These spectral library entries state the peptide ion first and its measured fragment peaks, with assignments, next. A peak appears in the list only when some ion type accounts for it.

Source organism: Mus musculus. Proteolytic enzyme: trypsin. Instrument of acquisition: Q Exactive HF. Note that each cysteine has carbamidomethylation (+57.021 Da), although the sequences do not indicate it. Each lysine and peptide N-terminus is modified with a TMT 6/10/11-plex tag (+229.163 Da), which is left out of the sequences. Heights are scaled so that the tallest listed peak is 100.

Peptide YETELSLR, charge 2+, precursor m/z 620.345
102.056 7 "imm. E"
112.088 7 "imm. R-17"
136.076 6 "imm. Y"
157.109 3 "y1-18"
158.093 20 "y1-17"
175.119 100 "y1"
230.171 66 "whole tag"
271.176 5 "y2-17"
358.209 5 "y3-17"
360.139 4 "int(ETE)"
365.239 8 "a1"
393.235 11 "b1"
488.321 11 "y4"
522.277 10 "b2"
623.326 9 "b3"
718.411 9 "y6"
724.369 6 "a4"
752.368 35 "b4"
847.450 9 "y7"
865.451 16 "b5"
934.474 9 "b6-18"
952.482 12 "b6"
Confidence in the match: 99%

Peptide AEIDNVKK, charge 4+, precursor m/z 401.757
102.055 2 "imm. E"
230.171 100 "whole tag"
273.213 15 "a1"
301.208 40 "b1"
367.272 61 "y2^2"
376.277 39 "y1"
416.805 17 "y3^2"
430.251 75 "b2"
465.314 3 "y4-17^2"
473.828 36 "y4^2"
522.826 10 "y5-17^2"
525.325 3 "b3-18"
531.341 15 "y5^2"
543.336 16 "b3"
658.362 22 "b4"
754.394 4 "b5-18"
772.403 12 "b5"
Confidence in the match: 99%

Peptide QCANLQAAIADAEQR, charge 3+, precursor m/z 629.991
101.072 17 "imm. Q"
112.087 4 "imm. R-17"
157.134 14 "int(AI-28)"
158.093 7 "y1-17"
172.108 5 "int(QA-28)"
175.119 27 "y1"
185.129 5 "int(AI)"
186.088 5 "int(AN)"
187.072 5 "int(AD)"
200.104 6 "int(QA)"
201.088 4 "int(AE)"
228.135 4 "int(NL)"
230.171 8 "whole tag"
240.098 4 "int(EQ-18)"
242.150 10 "int(LQ)"
258.109 5 "int(EQ)"
271.140 3 "int(QAA)"
286.152 12 "y2-17"
300.156 4 "int(IAD)"
303.178 37 "y2"
316.114 3 "int(DAE)"
358.230 14 "b1"
464.233 6 "y9-17^2"
472.745 4 "y9^2"
490.264 3 "a2"
503.259 51 "y4"
518.261 30 "b2"
561.303 6 "a3"
589.299 29 "b3"
618.286 21 "y5"
675.347 8 "a4"
689.323 39 "y6"
703.341 100 "b4"
788.430 7 "a5"
802.407 22 "y7"
816.426 26 "b5"
873.443 25 "y8"
927.456 3 "b6-17"
944.481 34 "b6"
1015.523 5 "b7"
1055.505 4 "y10-17"
1072.535 4 "y10"
Confidence in the match: 99%

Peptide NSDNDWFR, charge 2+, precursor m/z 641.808
112.088 11 "imm. R-17"
120.081 34 "imm. F"
158.093 22 "y1-17"
159.092 57 "imm. W"
175.120 100 "y1"
230.077 4 "int(DN)"
230.171 77 "whole tag"
305.162 15 "y2-17"
316.219 4 "a1"
322.188 8 "y2"
344.214 13 "b1"
431.247 5 "b2"
491.241 5 "y3-17"
508.268 62 "y3"
546.274 23 "b3"
660.315 9 "b4"
737.339 25 "y5"
758.318 7 "b5-17"
775.344 68 "b5"
933.427 6 "a6"
939.395 4 "y7"
961.424 8 "b6"
Confidence in the match: 99%